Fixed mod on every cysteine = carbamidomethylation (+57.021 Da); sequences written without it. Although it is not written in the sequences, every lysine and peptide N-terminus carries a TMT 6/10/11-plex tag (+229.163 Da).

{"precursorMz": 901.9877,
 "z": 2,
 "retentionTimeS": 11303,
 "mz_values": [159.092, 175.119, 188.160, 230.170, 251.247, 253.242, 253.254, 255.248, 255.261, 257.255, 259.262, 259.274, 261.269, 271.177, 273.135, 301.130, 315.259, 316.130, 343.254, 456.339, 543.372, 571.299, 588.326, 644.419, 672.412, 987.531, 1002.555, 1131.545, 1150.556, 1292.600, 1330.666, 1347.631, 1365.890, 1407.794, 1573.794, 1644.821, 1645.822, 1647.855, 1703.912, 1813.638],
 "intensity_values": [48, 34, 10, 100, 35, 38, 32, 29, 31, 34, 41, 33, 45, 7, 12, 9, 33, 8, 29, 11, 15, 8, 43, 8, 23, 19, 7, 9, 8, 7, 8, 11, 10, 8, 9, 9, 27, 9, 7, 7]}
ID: IISEWELDNWLR
Match probability: 99%
Molecular formula: C81[13C]4H128N19[15N]O23; Monoisotopic mass: 1801.9566 Da; Share of listed intensity explained: 45%; Backbone bonds with an ion: 7 of 11; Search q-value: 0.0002; Source protein: Phosphatidylinositol glycan, class S (MGAL_10B050089, A0A8B6DEL7)
Peak annotations: 175.119 = y1 +R, 588.326 = y4 +NWL, 1347.631 = y10, 343.254 = b1 +I, 456.339 = b2 +I, 543.372 = b3 +S, 672.412 = b4 +E, 987.531 = b6 +WE, 271.177 = y2-NH3, 571.299 = y4-NH3, 315.259 = a1, 644.419 = a4, 159.092 = imm. W, 230.170 = intact tag

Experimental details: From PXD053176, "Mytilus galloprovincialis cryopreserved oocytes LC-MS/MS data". The sample was taken from Mytilus galloprovincialis. Sample details: material: oocytes; multiplexed conditions: seawater control, DMSO 1.5 M, ethylene glycol 1.5 M, each cryoprotectant with flash freezing or monitored slow freezing; fraction: 6. The digestion used trypsin. Mass spectrometer used: LTQ Orbitrap Elite.